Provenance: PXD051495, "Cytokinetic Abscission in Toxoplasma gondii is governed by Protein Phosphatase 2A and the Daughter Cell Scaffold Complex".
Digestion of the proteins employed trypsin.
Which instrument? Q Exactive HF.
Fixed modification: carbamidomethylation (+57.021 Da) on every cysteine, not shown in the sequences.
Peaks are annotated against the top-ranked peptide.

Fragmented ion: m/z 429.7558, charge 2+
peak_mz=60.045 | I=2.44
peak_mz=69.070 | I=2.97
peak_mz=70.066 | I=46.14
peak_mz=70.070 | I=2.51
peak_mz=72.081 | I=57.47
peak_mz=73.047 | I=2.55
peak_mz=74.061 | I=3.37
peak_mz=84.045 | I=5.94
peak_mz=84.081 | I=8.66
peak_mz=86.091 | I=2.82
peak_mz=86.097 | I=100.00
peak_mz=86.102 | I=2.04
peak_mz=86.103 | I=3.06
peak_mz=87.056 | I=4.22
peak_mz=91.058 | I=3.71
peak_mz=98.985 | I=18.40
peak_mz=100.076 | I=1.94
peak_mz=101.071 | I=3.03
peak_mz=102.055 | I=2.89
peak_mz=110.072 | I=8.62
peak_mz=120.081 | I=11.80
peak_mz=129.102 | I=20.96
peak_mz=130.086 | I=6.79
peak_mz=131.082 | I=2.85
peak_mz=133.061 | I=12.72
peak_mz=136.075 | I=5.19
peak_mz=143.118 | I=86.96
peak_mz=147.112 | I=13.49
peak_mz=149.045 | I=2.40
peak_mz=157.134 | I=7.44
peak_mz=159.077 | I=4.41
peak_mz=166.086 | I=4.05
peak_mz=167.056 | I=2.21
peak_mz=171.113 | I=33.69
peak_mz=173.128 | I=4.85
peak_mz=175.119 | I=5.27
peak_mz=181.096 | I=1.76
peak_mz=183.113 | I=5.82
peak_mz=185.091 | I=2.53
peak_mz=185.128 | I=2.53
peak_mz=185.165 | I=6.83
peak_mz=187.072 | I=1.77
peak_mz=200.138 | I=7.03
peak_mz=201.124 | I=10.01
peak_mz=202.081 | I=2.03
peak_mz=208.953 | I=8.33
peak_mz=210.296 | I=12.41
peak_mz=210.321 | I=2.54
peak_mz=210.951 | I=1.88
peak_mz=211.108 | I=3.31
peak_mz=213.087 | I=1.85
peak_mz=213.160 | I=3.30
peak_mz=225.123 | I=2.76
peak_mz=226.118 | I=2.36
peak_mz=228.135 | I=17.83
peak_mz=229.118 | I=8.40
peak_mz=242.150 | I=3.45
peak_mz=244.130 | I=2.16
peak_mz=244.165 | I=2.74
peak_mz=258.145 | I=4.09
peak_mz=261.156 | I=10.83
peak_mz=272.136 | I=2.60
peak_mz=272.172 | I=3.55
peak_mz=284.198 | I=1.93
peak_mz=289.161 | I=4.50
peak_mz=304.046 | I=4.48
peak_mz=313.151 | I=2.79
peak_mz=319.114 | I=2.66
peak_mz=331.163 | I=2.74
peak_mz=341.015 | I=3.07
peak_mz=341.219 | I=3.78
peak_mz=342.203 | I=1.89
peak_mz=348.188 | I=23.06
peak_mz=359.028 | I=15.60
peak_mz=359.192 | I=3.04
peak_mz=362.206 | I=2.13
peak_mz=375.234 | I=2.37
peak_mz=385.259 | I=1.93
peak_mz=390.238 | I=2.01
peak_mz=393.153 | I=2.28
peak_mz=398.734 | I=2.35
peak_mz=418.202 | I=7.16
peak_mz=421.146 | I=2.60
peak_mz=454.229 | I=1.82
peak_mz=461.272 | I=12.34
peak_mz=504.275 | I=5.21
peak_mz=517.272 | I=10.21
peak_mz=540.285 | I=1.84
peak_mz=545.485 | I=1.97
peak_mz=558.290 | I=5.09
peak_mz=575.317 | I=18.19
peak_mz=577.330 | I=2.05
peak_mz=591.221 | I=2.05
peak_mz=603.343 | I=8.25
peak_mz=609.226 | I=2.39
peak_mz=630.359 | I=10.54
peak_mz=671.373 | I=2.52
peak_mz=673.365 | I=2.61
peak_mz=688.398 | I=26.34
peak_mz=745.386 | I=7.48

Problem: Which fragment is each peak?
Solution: 147.112 y1 | 261.156 y2 | 348.188 y3 | 461.272 y4 | 575.317 y5 | 688.398 y6 | 171.113 b2 | 284.198 b3 | 129.102 y1-H2O | 130.086 y1-NH3 | 244.130 y2-NH3 | 331.163 y3-NH3 | 558.290 y5-NH3 | 671.373 y6-NH3 | 143.118 a2 | 173.128 IS-CO internal | 183.113 IS-H2O internal | 185.165 VL-CO internal | 200.138 LN-CO internal | 201.124 IS internal | 202.081 SN internal | 213.160 VL internal | 228.135 LN internal | 341.219 LNI internal | 60.045 immonium S | 72.081 immonium V | 84.081 immonium K-NH3 | 86.097 immonium L/I | 87.056 immonium N

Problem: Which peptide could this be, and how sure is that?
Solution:
#1 AVLNISNK (prob. 0.99)
Another precursor seems to contribute: TGVVELSR (2+), giving 159.077 b2 | 175.119 y1 | 258.145 b3 | 375.234 y3 | 504.275 y4 | 603.343 y5